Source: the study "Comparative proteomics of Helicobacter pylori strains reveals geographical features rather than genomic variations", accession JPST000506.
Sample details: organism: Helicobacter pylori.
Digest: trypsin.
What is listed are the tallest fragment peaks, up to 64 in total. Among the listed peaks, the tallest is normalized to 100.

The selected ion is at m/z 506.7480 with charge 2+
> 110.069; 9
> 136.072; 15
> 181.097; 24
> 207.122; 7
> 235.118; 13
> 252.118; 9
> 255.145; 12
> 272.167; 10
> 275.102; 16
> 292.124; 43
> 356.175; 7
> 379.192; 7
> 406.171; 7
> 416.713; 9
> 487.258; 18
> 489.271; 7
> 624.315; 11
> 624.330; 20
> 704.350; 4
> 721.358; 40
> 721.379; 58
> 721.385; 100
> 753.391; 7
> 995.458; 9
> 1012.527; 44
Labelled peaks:
y2	272.167
y4	487.258
y5	624.315
y6	721.379
b2	292.124
y2-17	255.145
y6-17	704.350
y7-17^2	416.713
b2-17	275.102
Imm-H	110.069
Imm-Y	136.072
Candidates:
#1 YQPHNTPR (0.99)
Theoretical neutral mass: 1011.4886 Da
Precursor error: -7.1 ppm
Share of listed intensity explained: 40%
Bond coverage: 4 of 7
Protein: Large ribosomal subunit protein bL34 (rpmH, P66246)
Location: 5-12
Taxon: Helicobacter pylori
Measured neutral mass: 1011.481 Da
Order taken from the database: Y1-Q2, N5-T6, P7-R8